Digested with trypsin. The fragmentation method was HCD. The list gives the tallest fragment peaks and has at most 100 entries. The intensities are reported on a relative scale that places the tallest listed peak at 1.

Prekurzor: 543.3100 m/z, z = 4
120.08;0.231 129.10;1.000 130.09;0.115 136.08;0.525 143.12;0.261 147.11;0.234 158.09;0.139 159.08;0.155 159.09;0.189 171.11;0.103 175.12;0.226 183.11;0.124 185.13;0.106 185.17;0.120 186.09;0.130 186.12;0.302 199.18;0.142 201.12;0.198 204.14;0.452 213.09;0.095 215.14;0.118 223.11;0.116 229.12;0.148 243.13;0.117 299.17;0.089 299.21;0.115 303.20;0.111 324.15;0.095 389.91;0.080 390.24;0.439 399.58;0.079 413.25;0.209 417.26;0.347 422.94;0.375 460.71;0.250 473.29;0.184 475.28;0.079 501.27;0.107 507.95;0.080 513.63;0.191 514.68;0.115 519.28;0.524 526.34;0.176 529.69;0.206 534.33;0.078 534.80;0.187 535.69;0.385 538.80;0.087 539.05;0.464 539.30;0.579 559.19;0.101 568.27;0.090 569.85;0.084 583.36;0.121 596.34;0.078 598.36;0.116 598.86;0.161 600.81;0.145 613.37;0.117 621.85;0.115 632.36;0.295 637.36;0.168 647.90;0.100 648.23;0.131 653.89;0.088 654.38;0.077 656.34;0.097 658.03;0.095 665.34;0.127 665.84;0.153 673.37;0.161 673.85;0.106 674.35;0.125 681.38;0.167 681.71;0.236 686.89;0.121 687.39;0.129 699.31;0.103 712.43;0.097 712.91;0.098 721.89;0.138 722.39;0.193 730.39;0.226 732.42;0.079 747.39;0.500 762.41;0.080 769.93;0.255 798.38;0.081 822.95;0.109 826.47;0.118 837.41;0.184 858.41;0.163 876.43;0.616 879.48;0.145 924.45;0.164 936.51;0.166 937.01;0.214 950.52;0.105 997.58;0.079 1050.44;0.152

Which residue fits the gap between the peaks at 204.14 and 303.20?
Delta = 99.06; match: valine (V) (residue mass 99.07).

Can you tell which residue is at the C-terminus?
K, lysine.

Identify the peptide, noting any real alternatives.
KAVGGLGKLGKDAVEDLESVGK, probability 99%

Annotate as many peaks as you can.
147.11 = y1+; 204.14 = y2+; 303.20 = y3+; 390.24 = y4+; 519.28 = y5+; 632.36 = y6+; 747.39 = y7+; 876.43 = y8+; 673.85 = y13++; 730.39 = y14++; 822.95 = y16++; 879.48 = y17++; 936.51 = y19++; 681.38 = y21+++; 299.21 = b3+; 413.25 = b5+; 526.34 = b6+; 583.36 = b7+; 598.36 = b13++; 647.90 = b14++; 712.43 = b15++; 475.28 = b15+++; 769.93 = b16++; 513.63 = b16+++; 826.47 = b17++; 129.10 = y1-H2O+; 130.09 = y1-NH3+; 186.12 = y2-H2O+; 501.27 = y5-H2O+; 858.41 = y8-H2O+; 665.34 = y13-NH3++; 183.11 = b2-NH3+; 538.80 = precursor-H2O++++; 539.05 = precursor-NH3++++; 539.30 = precursor-NH3++++ isotope; 598.86 = b13++ isotope; 665.84 = y13-NH3++ isotope; 674.35 = y13++ isotope; 937.01 = y19++ isotope

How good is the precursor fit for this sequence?
Taking 543.3074 as the calculated m/z, the error equals +4.8 ppm.

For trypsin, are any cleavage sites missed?
Uncut after K1, K8 and K11; total 3.